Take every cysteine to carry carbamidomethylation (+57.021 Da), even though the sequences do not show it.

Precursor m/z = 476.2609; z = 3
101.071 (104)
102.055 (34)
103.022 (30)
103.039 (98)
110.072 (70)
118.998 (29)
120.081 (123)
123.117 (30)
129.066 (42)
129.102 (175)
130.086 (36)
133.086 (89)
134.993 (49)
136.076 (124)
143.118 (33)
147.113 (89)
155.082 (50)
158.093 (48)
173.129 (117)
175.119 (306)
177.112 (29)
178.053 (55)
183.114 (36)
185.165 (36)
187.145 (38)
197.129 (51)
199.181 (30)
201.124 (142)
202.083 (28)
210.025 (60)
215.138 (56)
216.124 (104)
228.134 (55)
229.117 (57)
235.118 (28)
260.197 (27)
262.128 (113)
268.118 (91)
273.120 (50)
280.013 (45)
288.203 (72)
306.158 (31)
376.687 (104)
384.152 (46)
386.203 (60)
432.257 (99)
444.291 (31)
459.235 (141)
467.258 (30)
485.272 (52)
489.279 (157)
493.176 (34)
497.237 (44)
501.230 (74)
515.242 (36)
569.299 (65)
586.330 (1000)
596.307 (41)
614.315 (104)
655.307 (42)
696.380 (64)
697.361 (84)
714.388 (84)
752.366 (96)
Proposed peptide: QIDKEEWLLPR
Conf.: about even, 60%
Precursor neutral mass: 1425.761 Da
Annotated peaks: y1 at 175.119, b4 at 485.272, b5 at 614.315, y1-NH3 at 158.093, b4-H2O at 467.258, b5-H2O at 596.307, b9-H2O++ at 569.299, a1 at 101.071, immonium E at 102.055

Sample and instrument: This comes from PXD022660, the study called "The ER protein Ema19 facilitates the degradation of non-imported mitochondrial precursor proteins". Species in the dataset: Chlamydomonas reinhardtii and Saccharomyces cerevisiae. Conditions of this sample: material: cell lysate; medium: full medium with 2% glucose; extract: GFP-Trap co-immunoprecipitation, on-bead tryptic digest. The peptides result from digestion with trypsin. Data acquired on Q Exactive HF. Fragments with a clear isotope pattern were recalculated as singly charged ions.